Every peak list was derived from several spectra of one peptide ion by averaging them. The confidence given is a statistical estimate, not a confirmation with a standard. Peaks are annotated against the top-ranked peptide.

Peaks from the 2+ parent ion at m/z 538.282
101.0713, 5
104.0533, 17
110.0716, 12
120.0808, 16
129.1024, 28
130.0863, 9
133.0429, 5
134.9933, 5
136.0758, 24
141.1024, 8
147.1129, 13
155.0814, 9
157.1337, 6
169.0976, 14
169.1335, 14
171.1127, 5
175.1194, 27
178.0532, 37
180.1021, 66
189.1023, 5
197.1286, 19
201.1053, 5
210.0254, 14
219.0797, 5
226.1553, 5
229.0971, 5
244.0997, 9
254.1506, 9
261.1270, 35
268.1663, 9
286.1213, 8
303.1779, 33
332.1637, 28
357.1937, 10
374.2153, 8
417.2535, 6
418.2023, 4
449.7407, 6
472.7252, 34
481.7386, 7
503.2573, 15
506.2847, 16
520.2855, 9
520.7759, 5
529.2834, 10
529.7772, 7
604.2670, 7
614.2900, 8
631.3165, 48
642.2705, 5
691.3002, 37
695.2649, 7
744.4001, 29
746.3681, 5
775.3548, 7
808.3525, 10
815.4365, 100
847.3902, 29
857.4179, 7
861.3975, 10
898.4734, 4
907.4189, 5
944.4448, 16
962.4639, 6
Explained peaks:
y1 +R: 175.1194
y3 +QA: 374.2153
y4 +E: 503.2573
y5 +Q: 631.3165
y6 +I: 744.4001
y7 +A: 815.4365
y8 +M[Oxidation]: 962.4639
y8^2: 481.7386
b2 +LM[Oxidation]: 261.1270
b3 +A: 332.1637
y5-NH3: 614.2900
y8-CH4SO: 898.4734
y8-CH4SO^2: 449.7407
b2-CH4SO: 197.1286
b3-CH4SO: 268.1663
precursor-CH4SO^2: 506.2847
internal-M[Oxidation]A: 219.0797
Imm-Q: 101.0713
Imm-M: 104.0533
Candidate: LM[Oxidation]AIQEQAR (0.99)
Formula: C44H78N14O15S
Matched intensity: 40%
From protein: Exu regulon transcriptional regulator (exuR, P0ACL2)
Species: Escherichia coli
Residues the ladder does not order: Q7-A8

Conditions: Origin (species): Escherichia coli. Peptide fragmentation: HCD.